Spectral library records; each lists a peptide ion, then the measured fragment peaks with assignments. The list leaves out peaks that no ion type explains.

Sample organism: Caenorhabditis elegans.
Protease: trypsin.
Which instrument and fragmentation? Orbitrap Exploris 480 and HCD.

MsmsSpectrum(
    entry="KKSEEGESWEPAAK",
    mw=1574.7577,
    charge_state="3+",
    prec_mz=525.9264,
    masses=[129.1020,147.1123,159.0908,200.1381,218.1481,228.1338,240.1321,289.1851,351.1834,386.2378,497.2673,515.2747,701.3729,788.3806],
    heights=[31,28,28,100,16,19,15,17,16,98,36,24,15,34],
    ion=["b2(2+)","y1","immonium W","y2-18","y2","b4-18(2+)","internal PAA","y3","y6(2+)","y4","y5-18","y5","y6","b7"]
)
Estimated confidence: 0.99

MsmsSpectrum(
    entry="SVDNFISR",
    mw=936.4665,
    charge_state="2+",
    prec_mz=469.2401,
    masses=[120.0804,158.0922,159.1120,175.1184,187.1061,262.1495,375.2340,522.3008,636.3420,734.3482,751.3709],
    heights=[12,7,100,47,33,11,13,7,17,19,81],
    ion=["immonium F","y1-17","a2","y1","b2","y2","y3","y4","y5","y6-17","y6"]
)
Estimated confidence: 0.99

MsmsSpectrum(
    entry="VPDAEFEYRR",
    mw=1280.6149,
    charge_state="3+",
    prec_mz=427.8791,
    masses=[120.0801,136.0745,175.1184,247.6420,385.6975,394.8556,395.1907,485.7398,543.2540,591.7753,753.3776],
    heights=[100,20,36,15,14,25,35,67,66,37,12],
    ion=["immonium F","immonium Y","y1","y3(2+)","y5(2+)","y9(3+)","y9(3+) M+1","y7(2+)","y8(2+)","y9(2+)","y5-17"]
)
Estimated confidence: 0.99

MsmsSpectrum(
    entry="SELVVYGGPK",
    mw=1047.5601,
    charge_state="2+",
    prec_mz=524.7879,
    masses=[129.1019,130.0859,136.0750,147.1119,185.1639,189.0860,213.1585,217.0808,226.1538,244.1639,301.1838,330.1638,358.2068,521.2687,620.3374,719.4048,832.4878],
    heights=[17,9,20,15,21,68,10,100,7,15,12,39,23,38,94,78,70],
    ion=["y1-18","y1-17","immonium Y","y1","internal LV-28","a2","internal LV","b2","y2-18","y2","y3","b3","y4","y5","y6","y7","y8"]
)
Estimated confidence: 0.99